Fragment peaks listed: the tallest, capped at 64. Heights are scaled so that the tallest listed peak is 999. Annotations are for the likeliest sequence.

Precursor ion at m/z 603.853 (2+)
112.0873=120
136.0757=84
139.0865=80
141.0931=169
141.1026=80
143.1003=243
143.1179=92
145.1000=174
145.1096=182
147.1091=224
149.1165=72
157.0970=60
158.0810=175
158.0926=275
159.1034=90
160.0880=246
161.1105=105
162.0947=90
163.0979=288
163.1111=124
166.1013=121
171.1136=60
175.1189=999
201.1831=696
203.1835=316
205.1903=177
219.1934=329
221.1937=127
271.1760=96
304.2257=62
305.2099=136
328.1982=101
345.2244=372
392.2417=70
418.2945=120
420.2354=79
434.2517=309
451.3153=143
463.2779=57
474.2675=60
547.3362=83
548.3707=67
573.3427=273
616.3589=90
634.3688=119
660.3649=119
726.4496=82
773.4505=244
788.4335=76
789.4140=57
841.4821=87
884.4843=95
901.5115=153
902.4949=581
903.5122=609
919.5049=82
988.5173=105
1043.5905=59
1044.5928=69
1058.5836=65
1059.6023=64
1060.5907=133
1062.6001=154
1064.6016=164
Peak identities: 112.0873 is imm. R-NH3, 158.0926 is y1-NH3+, 175.1189 is y1+, 271.1760 is y2-NH3+, 305.2099 is tag ion, 328.1982 is y3-NH3+, 345.2244 is y3+, 434.2517 is b1+, 474.2675 is y4+, 547.3362 is b2+, 573.3427 is y5+, 616.3589 is b3-H2O+, 634.3688 is b3+, 660.3649 is y6+, 773.4505 is y7+, 919.5049 is b6+
Peptide: [iTRAQ8plex]-ELSVEGIR [99%]
Molecular formula: C45[13C]7H91N14[15N]O17
Cleavages seen: 7 of 7
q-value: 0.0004
From protein: Succinate-semialdehyde dehydrogenase [NAD(P)+] (MAE_25340, B0JI58)
Neutral mass: 1205.691 Da
Order not shown by the fragments: none

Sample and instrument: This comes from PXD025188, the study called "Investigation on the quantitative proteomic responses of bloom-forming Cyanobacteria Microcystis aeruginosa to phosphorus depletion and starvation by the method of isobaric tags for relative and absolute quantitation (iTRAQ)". The analysed material came from Microcystis aeruginosa. The sample: strain: FACHB-905; material: cells; medium: BG-11 with varied phosphorus; time: 7 days; mixed conditions: phosphorus 5.4 mg/L (2 replicates), 0.054 mg/L (3 replicates), 0 mg/L (3 replicates); fraction: SCX fraction 5. Protease: trypsin. Setup: Q Exactive HF, HCD.